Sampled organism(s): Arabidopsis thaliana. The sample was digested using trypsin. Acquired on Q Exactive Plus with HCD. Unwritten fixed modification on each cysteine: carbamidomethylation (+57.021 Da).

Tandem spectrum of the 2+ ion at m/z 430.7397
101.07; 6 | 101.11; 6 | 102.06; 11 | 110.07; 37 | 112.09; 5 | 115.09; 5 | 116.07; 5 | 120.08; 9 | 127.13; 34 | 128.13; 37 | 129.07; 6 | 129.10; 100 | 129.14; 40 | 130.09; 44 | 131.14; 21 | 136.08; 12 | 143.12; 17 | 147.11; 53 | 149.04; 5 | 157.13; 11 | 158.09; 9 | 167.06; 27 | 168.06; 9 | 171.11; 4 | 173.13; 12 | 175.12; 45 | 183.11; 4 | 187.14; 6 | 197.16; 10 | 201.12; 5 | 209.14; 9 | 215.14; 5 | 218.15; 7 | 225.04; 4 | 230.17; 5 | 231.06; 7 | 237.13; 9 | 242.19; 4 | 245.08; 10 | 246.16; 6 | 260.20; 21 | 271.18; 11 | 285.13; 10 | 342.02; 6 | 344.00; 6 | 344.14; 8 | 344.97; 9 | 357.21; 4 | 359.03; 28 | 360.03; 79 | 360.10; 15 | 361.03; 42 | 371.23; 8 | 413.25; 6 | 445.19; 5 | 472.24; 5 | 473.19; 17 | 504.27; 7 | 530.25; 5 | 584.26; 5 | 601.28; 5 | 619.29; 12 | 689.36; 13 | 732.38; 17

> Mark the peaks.
147.11 -> y(1) +K | 260.20 -> y(2) +I | 504.27 -> y(4) +DE | 619.29 -> y(5) +D | 732.38 -> y(6) +L | 242.19 -> b(2) +KL | 357.21 -> b(3) +D | 472.24 -> b(4) +D | 601.28 -> b(5) +E | 129.10 -> y(1)-H2O | 130.09 -> y(1)-NH3 | 584.26 -> b(5)-NH3 | 101.11 -> a(1) | 102.06 -> imm(E)

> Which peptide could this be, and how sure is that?
KLDDEIK
Confidence: 99%
Alternatives: none found